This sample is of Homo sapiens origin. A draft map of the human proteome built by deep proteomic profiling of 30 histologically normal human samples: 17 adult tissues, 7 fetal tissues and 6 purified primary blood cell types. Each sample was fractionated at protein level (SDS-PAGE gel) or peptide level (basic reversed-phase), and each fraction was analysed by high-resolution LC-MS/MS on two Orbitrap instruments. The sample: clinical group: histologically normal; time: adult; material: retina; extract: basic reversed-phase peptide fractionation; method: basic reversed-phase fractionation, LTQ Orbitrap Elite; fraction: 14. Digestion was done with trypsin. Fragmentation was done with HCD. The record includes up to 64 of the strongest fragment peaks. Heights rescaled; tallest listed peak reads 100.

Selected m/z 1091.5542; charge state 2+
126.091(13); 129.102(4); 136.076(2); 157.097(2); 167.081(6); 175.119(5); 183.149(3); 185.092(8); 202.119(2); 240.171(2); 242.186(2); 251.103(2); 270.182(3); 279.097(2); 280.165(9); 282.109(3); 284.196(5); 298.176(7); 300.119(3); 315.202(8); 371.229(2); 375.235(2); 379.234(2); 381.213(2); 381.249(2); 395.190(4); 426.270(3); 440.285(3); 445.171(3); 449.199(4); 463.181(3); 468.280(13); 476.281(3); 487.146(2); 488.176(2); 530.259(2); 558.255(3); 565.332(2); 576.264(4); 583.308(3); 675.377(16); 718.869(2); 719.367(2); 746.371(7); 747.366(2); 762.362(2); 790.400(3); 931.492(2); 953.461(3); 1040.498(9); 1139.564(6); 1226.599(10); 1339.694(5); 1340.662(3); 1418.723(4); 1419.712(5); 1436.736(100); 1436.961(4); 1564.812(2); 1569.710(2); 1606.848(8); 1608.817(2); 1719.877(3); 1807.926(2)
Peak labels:
126.091 → K(ac)-NH3 immonium
136.076 → Y immonium
157.097 → internal PS-CO
167.081 → internal PS-H2O
175.119 → y1
185.092 → internal PS
251.103 → a2
279.097 → b2
280.165 → internal PSL-H2O
282.109 → internal DPS-H2O
284.196 → internal LK[Acetyl]
298.176 → internal PSL
300.119 → internal DPS
371.229 → internal SLK[Acetyl]
375.235 → y3
381.249 → internal LK[Acetyl]P
445.171 → b4-H2O
463.181 → b4
468.280 → internal PSLK[Acetyl]
476.281 → y4
558.255 → b5-H2O
565.332 → internal PSLK[Acetyl]P
576.264 → b5
675.377 → y6
718.869 → y13++
719.367 → y13++ iso1
746.371 → b6
790.400 → y7
953.461 → y8
1040.498 → y9
1139.564 → y10
1226.599 → y11
1339.694 → y12
1418.723 → y13-H2O
1419.712 → y13-NH3
1436.736 → y13
1606.848 → y14
Candidates:
- YDPSLK[Acetyl]PLSVSYDQATSLR, probability 99%
PTMs: acetylation on K6 | Molecular formula: C97H152N24O33 | Theoretical neutral mass: 2181.0954 Da | Intensity explained: 79% | Backbone bonds with an ion: 14 of 18 | Precursor neutral mass: 2181.094 Da | Residues the ladder does not order: Y1-D2, P3-S4, Q14-A15, S17-L18